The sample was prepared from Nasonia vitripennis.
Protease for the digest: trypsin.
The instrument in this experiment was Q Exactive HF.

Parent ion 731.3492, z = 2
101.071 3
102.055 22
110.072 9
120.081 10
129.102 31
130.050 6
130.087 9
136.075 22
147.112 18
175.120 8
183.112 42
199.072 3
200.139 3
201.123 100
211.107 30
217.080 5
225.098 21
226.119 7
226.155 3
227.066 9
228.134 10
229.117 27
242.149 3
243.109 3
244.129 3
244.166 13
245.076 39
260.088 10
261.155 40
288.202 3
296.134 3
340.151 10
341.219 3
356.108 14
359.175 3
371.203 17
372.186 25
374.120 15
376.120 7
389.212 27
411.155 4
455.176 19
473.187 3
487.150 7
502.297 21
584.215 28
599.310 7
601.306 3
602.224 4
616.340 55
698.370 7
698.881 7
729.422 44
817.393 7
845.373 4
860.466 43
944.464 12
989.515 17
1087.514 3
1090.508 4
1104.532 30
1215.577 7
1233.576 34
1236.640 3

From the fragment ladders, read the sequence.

With a charge of 2+, the precursor at m/z 731.3492 amounts to 1460.684 Da as a neutral molecule.

y series, read from the C-terminus, beginning at water plus a proton (19.018):
y1 147.112: +128.094 = K
y2 261.155: +114.043 = N
y3 389.212: +128.057 = Q
y4 502.297: +113.085 = L/I
y5 616.340: +114.043 = N
y6 729.422: +113.082 = L/I
y7 860.466: +131.044 = M
y8 989.515: +129.049 = E
y9 1104.532: +115.017 = D
y10 1233.576: +129.044 = E
MH+ - last y ion: 228.12 = a gap consistent with D + L/I, or E + V

b ladder (N-terminus first), start = proton (1.007):
b2 229.117: +228.110 = a gap consistent with D + L/I, or E + V, or M + P
b4 473.187: +244.070 = a gap consistent with D + E, or M(+15.99) + P
b5 602.224: +129.037 = E

Combined: <gap 228.110>EDEMLNLQNK. These steps give only the mass of each gap. L stands for leucine or isoleucine, which have the same mass.

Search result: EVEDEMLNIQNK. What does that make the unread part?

The gap of 228.110 is EV, calculated 228.111.
Total: 1460.682 Da calculated, 1460.684 Da from the precursor.

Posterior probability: 0.99
Labelled peaks: a2+ (201.12); y5+ (616.34); y6+ (729.42); y7+ (860.47); y2+ (261.16); internal ED (245.08); y10+ (1233.58); y1-H2O+ (129.10); b2-H2O+ (211.11); y9+ (1104.53); b5-H2O+ (584.22); y3+ (389.21); b2+ (229.12); y3-NH3+ (372.19); a1+ (102.06); y4+ (502.30); b4-H2O+ (455.18); y1+ (147.11); y8+ (989.52); y3-H2O+ (371.20); internal EDE (374.12); internal EDE-H2O (356.11); b3-H2O+ (340.15); internal LN (228.13); y1-NH3+ (130.09); internal ED-H2O (227.07); y5-NH3+ (599.31); internal ED-CO (217.08); b5+ (602.22); internal MLN (359.18); b4+ (473.19); internal LN-CO (200.14); imm Q (101.07); internal QN (243.11); internal IQ (242.15); internal LNI (341.22); y2-NH3+ (244.13); y9-NH3+ (1087.51)